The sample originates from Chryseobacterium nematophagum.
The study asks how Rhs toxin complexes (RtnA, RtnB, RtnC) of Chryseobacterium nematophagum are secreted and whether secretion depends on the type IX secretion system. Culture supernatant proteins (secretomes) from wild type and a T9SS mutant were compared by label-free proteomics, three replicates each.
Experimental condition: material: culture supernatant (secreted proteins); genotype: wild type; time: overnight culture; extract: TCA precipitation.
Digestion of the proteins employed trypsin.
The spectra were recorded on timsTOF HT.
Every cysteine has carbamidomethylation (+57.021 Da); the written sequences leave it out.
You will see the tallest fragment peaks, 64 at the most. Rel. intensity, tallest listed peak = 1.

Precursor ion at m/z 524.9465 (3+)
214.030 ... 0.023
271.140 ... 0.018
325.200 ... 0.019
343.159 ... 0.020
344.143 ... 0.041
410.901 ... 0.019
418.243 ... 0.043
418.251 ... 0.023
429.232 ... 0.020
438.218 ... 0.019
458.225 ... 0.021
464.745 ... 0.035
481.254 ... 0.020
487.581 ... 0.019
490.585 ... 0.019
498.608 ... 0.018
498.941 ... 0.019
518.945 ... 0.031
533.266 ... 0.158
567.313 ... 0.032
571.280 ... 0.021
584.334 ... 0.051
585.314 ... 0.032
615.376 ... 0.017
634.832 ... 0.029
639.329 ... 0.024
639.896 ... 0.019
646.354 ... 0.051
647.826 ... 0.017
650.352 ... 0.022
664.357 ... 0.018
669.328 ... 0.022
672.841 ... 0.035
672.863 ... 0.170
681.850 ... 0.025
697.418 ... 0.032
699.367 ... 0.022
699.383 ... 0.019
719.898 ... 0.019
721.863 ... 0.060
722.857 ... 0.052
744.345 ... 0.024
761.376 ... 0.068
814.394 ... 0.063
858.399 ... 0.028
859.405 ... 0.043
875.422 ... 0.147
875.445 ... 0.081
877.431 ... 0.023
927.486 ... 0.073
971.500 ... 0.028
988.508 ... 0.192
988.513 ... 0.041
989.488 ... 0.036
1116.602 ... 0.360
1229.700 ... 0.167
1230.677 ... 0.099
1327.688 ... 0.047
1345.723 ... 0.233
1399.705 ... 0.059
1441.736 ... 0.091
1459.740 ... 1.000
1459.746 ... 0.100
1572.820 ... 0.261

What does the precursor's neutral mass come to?
The calculation (m/z − 1.00728) × 3 returns 1571.818 Da.

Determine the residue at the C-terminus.
Residue: arginine (R).

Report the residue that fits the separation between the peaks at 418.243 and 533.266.
The match is aspartate (D): gap 115.023, residue mass 115.027.

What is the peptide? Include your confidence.
* IDDLKLNDIDKDR (99%)

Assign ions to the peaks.
418.243 -> y3, 533.266 -> y4, 646.354 -> y5, 761.376 -> y6, 875.422 -> y7, 438.218 -> y7++, 988.508 -> y8, 1116.602 -> y9, 1229.700 -> y10, 672.863 -> y11++, 1459.740 -> y12, 344.143 -> b3, 585.314 -> b5, 927.486 -> b8, 744.345 -> y6-NH3, 858.399 -> y7-NH3, 1327.688 -> y11-NH3, 664.357 -> y11-NH3++, 1441.736 -> y12-H2O, 721.863 -> y12-NH3++, 567.313 -> b5-H2O, 518.945 -> parent-H2O+++, 1572.820 -> parent, 343.159 -> LND internal

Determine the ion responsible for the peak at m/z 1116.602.
m/z 1116.602 is identified as y9, representing the last 9 residues (KLNDIDKDR), charge 1+.

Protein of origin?
DUF4136 domain-containing protein (D1632_07305, A0A3M7L9H9), residues 43 to 55 (other genes whose proteins hold it: 1).

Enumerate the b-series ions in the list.
b3, b5 and b8.